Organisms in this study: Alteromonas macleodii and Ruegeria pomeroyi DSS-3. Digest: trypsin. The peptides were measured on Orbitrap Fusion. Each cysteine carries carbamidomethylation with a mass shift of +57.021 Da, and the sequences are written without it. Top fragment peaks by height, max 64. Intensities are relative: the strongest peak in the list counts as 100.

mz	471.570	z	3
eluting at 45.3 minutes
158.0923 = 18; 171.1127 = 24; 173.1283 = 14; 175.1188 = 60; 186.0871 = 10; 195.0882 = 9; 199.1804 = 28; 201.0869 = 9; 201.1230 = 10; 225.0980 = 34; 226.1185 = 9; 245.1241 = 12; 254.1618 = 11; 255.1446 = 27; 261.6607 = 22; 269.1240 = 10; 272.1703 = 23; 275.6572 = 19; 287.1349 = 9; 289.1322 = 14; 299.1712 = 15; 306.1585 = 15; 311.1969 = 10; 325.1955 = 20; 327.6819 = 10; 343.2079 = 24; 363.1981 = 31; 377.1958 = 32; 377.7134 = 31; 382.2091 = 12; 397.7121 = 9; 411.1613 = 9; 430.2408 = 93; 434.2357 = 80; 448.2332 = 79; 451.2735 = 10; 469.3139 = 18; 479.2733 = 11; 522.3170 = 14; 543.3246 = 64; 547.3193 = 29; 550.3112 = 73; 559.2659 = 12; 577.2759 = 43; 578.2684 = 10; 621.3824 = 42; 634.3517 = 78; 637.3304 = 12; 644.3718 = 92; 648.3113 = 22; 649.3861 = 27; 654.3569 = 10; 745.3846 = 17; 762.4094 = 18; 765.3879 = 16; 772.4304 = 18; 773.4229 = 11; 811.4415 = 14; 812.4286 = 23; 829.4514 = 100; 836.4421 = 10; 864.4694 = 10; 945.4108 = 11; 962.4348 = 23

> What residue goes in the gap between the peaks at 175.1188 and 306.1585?
The peaks are 131.0397 apart, matching methionine (M) with residue mass 131.0405.

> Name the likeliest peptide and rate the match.
LLSHGEQAEAAMR - 0.99

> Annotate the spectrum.
448.2332 is y4 | 175.1188 is y1 | 577.2759 is y5 | 377.1958 is y3 | 199.1804 is a2 | 962.4348 is y9 | 648.3113 is y6 | 158.0923 is y1-NH3 | 765.3879 is b7 | 306.1585 is y2 | 289.1322 is y2-NH3 | 637.3304 is b6 | 559.2659 is y5-H2O | 945.4108 is y9-NH3 | 411.1613 is internal-SHGE
Looks chimeric with: APRPQVQSLATSR, 3+, precursor 470.93. Ions: 325.1955 is b3 | 363.1981 is y3 | 434.2357 is y4 | 547.3193 is y5 | 550.3112 is b5 | 634.3517 is y6 | 762.4094 is y7 | 864.4694 is b8